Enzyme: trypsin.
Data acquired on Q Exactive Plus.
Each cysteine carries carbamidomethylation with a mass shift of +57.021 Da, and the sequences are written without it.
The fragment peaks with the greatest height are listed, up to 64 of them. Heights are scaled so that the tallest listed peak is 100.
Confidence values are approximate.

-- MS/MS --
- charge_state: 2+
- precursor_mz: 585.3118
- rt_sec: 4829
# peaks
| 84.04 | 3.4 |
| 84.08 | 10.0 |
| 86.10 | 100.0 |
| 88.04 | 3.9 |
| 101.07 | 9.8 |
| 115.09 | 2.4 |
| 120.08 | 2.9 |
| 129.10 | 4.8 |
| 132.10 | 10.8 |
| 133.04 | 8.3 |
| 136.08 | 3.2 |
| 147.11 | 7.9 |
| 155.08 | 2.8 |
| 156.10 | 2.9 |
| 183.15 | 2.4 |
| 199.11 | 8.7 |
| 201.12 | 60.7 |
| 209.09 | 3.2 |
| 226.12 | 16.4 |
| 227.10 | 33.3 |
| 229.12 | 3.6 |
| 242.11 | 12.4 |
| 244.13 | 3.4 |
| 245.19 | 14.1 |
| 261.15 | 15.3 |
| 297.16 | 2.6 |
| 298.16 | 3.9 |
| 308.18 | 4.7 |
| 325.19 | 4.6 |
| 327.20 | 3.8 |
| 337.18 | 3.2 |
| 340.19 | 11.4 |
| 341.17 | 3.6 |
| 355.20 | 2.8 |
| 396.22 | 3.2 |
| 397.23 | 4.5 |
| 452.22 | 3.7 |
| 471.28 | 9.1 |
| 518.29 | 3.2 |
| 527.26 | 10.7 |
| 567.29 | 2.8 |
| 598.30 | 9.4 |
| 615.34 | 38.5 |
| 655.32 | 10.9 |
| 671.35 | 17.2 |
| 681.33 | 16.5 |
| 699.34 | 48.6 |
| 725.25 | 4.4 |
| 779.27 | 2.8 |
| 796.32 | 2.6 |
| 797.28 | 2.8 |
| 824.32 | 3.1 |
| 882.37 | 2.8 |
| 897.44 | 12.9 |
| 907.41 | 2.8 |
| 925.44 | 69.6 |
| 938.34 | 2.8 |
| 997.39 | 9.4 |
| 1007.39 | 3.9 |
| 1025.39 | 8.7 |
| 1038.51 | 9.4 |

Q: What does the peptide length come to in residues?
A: 11 residues long.

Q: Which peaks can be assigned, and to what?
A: 132.10: y1 +L, 245.19: y2 +L, 471.28: y4 +PE, 527.26: b5, 598.30: b6 +A, 699.34: b7 +T, 925.44: b9 +PE, 1038.51: b10 +L, 681.33: b7-H2O, 341.17: b7-H2O++, 671.35: a7, 897.44: a9, 199.11: internal TP, 209.09: internal PE-H2O, 227.10: internal PE, 242.11: internal GSP, 340.19: internal PEL, 84.04: E-H2O immonium, 86.10: L/I immonium

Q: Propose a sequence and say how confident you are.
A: RGSPEATPELL
Chance of being right: 0.99

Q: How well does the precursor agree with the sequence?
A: Calculated m/z 585.3117 implies an error of +0.2 ppm.

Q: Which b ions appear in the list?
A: b5, b6, b7, b9 and b10.

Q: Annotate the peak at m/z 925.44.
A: The peak at m/z 925.44 comes from b9, that is, the first 9 residues (RGSPEATPE), charge 1+.

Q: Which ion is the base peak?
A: The signal at m/z 86.10 corresponds to L/I immonium, namely the immonium ion of leucine or isoleucine.